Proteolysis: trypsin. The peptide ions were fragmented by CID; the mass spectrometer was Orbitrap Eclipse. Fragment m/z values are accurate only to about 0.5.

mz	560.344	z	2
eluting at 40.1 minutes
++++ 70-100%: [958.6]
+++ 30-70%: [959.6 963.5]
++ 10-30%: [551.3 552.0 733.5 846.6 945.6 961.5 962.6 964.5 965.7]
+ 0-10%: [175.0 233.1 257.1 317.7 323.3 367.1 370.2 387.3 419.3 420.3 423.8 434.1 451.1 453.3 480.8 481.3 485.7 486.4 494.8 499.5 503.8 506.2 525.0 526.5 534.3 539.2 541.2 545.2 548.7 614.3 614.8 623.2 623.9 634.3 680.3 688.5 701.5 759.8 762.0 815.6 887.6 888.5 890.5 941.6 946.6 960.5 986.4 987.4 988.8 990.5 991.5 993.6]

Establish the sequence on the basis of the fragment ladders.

The precursor m/z of 560.344 at charge 2+ translates to a neutral mass of 1118.673 Da.

y series (read from the C-terminus; start 19.018, water plus a proton):
y1 175.0: +156.0 = R
y3 387.3: +212.3 = a gap that could be D + P, or L/I + V
y4 486.4: +99.1 = V
y6 701.5: +215.1 = a gap that could be N + T, or Q + S
Spacing between the final y ion and MH+: 418.2 = N with the terminal +304.21

b series, N-terminal end first, starting from the mass of a proton (1.007):
b1 419.3: +418.3 = N with the terminal +304.21
b3 634.3: +215.0 = a gap that could be N + T, or Q + S
b4 733.5: +99.2 = V
b5 846.6: +113.1 = L/I
b6 945.6: +99.0 = V
Gap from the last b ion to MH+ - H2O: 156.1 = R

These steps get as far as (+304.21)-N[215.0]VLVR, leaving the gaps open. Mass does not tell L from I, so L stands for either.

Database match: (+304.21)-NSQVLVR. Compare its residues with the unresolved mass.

Gap 215.0 -> SQ (215.091)
Its calculated mass is 1118.673 Da, and the precursor gives 1118.673.

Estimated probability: 0.99
Fragment matches: y1 +R 175.0 | y3 +LV 387.3 | y4 +V 486.4 | y6 +SQ 701.5 | b1 +(+304.21)-N 419.3 | b3 +SQ 634.3 | b4 +V 733.5 | b5 +L 846.6 | b6 +V 945.6 | y3-NH3 370.2 | parent-H2O++ 551.3 | b6 M+1 946.6